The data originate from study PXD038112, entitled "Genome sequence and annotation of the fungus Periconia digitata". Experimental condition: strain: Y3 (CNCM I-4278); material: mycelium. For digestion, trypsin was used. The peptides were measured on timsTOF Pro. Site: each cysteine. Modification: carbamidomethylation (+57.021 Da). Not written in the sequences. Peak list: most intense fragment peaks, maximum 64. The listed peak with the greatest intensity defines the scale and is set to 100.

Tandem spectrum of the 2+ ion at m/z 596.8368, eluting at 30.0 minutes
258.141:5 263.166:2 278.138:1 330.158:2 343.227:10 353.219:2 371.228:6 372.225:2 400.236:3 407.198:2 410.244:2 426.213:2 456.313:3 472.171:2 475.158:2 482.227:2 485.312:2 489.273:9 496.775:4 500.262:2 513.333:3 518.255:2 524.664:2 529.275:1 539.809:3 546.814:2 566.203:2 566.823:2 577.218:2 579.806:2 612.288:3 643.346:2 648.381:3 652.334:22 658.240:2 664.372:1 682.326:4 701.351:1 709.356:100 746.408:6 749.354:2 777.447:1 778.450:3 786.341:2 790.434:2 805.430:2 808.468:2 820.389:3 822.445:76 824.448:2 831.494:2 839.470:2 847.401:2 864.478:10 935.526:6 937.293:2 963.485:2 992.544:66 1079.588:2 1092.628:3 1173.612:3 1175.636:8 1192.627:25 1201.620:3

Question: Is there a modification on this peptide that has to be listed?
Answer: Negative.

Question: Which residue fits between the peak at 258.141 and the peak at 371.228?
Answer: A residue mass of 113.084, that of leucine or isoleucine (L/I), matches the observed gap of 113.087.

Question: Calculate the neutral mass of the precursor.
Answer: Result 1191.659 Da; calc: (m/z − 1.00728) × 2.

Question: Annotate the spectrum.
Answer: 258.141: b3+, 353.219: b4-H2O+, 371.228: b4+, 489.273: y5+, 496.775: y10++, 652.334: y6+, 709.356: y7+, 822.445: y8+, 935.526: y9+, 992.544: y10+

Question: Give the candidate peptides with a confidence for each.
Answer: TVGILGYGSIGR
Assignment confidence: 99%
Other contenders: -

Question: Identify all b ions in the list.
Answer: b3 and b4.

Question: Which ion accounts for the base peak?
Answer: Ion: y7+. m/z: 709.356. Corresponds to the last 7 residues (GYGSIGR), charge 1+.

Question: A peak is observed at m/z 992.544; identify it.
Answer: At m/z 992.544: y10+, corresponding to the last 10 residues (GILGYGSIGR), charge 1+.